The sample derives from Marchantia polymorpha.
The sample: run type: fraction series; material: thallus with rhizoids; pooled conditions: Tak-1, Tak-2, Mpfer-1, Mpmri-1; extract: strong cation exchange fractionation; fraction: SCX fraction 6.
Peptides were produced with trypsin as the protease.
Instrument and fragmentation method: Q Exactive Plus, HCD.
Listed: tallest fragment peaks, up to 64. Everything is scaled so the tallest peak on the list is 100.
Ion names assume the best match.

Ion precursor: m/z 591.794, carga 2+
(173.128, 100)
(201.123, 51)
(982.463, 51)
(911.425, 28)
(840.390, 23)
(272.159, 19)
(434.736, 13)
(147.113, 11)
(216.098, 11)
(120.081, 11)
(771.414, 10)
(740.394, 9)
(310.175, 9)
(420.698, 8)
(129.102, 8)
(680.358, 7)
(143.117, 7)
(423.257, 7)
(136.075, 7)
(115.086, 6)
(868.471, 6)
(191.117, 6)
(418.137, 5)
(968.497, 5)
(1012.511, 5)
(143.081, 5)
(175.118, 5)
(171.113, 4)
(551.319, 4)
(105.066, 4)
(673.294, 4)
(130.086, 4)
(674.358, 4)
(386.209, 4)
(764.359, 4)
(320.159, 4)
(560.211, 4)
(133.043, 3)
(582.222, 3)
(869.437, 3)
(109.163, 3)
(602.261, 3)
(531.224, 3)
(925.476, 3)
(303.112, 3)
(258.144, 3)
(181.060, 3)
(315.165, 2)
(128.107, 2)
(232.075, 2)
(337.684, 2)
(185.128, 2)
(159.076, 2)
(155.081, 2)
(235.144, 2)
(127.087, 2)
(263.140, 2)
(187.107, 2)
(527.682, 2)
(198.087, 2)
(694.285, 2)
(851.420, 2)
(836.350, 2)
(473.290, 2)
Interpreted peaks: 147.113 y1, 310.175 y2, 423.257 y3, 551.319 y4, 680.358 y5, 840.390 y6, 420.698 y6++, 911.425 y7, 982.463 y8, 201.123 b2, 272.159 b3, 129.102 y1-H2O, 130.086 y1-NH3, 173.128 a2, 115.086 internal AA-CO, 143.081 internal AA, 185.128 internal LA, 232.075 internal AC[Carbamidomethyl], 303.112 internal AAC[Carbamidomethyl], 418.137 internal C[Carbamidomethyl]EQ, 531.224 internal C[Carbamidomethyl]EQL, 133.043 C(cam) immonium, 136.075 Y immonium
Proposed peptide: SLAAC[Carbamidomethyl]EQLYK
Reliability: 99%
Lower-ranked matches: none found
Formula: C51H83N13O17S
Measured neutral mass: 1181.573 Da
Stretches of unproven order: S1-L2